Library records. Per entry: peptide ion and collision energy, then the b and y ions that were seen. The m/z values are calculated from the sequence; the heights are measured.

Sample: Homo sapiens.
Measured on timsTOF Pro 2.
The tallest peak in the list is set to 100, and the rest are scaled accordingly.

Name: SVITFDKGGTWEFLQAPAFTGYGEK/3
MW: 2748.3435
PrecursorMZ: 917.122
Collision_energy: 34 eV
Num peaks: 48
277.134 10 y5^2
300.192 15 b3
333.177 9 y3
401.239 23 b4
485.237 40 y9^2
496.240 11 y4
520.756 17 y10^2
548.308 15 b5
553.262 11 y5
584.785 15 y11^2
596.803 16 b11^2
641.327 11 y12^2
654.309 16 y6
661.325 28 b12^2
663.335 8 b6
714.862 18 y13^2
734.859 26 b13^2
779.383 17 y14^2
791.401 22 b14^2
791.430 9 b7
801.378 17 y7
848.451 3 b8
855.430 15 b15^2
872.415 12 y8
872.422 8 y15^2
890.949 52 b16^2
905.473 5 b9
939.475 12 b17^2
951.457 20 y17^2
969.468 100 y9
974.994 13 b18^2
1006.520 16 b10
1040.505 49 y10
1044.015 7 y19^2
1048.528 9 b19^2
1099.052 9 b20^2
1101.529 7 y20^2
1168.563 24 y11
1175.063 7 y21^2
1192.600 3 b11
1209.094 11 b22^2
1225.587 9 y22^2
1281.647 7 y12
1282.129 17 y23^2
1302.126 8 b24^2
1321.642 6 b12
1428.716 3 y13
1468.711 3 b13

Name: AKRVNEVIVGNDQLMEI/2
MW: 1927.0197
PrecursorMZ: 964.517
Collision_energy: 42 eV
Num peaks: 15
356.240 9 b3
392.185 57 y3
455.309 48 b4
505.269 61 y4
633.328 19 y5
698.394 47 b6
797.463 65 b7
862.398 23 y7
910.547 77 b8
919.419 62 y8
1009.615 100 b9
1018.487 44 y9
1066.637 35 b10
1131.571 19 y10
1230.640 52 y11

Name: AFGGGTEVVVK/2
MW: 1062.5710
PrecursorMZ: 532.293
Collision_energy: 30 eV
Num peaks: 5
246.181 53 y2
444.318 52 y4
674.408 53 y6
788.451 10 y8
845.473 100 y9

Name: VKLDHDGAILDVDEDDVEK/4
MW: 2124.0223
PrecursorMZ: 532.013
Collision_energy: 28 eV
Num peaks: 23
375.224 23 y3
383.198 68 b7^2
418.717 63 b8^2
425.177 63 y7^2
456.282 53 b4
475.259 59 b9^2
490.251 51 y4
531.801 91 b10^2
589.314 76 b11^2
593.341 32 b5
605.278 51 y5
645.309 34 y11^2
708.367 40 b6
734.320 71 y6
765.389 25 b7
818.397 13 b15^2
836.426 100 b8
849.347 92 y7
948.416 42 y8
949.437 44 y17^2
949.510 57 b9
1062.594 31 b10
1177.621 43 b11

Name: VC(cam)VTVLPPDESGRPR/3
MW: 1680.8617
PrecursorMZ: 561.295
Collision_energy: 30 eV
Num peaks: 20
260.106 21 b2
351.188 29 y6^2
359.175 21 b3
457.228 73 y8^2
460.222 25 b4
485.294 34 y4
505.754 100 y9^2
559.291 24 b5
562.296 67 y10^2
572.326 29 y5
611.831 38 y11^2
662.354 41 y12^2
672.375 24 b6
701.369 22 y6
711.889 37 y13^2
791.904 36 y14^2
816.396 45 y7
913.449 32 y8
1010.501 64 y9
1123.585 19 y10

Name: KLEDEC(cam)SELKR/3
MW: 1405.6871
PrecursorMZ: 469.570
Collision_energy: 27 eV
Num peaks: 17
303.214 69 y2
416.298 69 y3
461.227 62 y7^2
486.256 97 b4
518.740 86 y8^2
545.341 100 y4
583.261 84 y9^2
615.298 56 b5
616.795 60 b10^2
632.373 9 y5
639.803 71 y10^2
775.329 63 b6
792.403 56 y6
862.361 20 b7
921.446 51 y7
1036.473 74 y8
1165.515 37 y9

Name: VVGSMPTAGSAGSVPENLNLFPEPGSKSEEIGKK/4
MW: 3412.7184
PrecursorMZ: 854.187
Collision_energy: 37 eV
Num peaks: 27
343.198 22 b4
445.313 21 y4
474.238 34 b5
571.291 31 b6
580.320 100 y11^2
672.339 5 b7
693.367 41 y13^2
743.376 26 b8
766.901 31 y14^2
790.430 31 y7
800.397 22 b9
823.443 31 y15^2
880.465 37 y16^2
887.429 51 b10
937.007 39 y17^2
958.466 13 b11
994.028 11 y18^2
1015.488 19 b12
1058.550 29 y19^2
1102.520 44 b13
1107.076 50 y20^2
1156.610 27 y21^2
1159.632 27 y11
1200.126 31 y22^2
1201.588 31 b14
1228.637 19 y23^2
1385.727 10 y13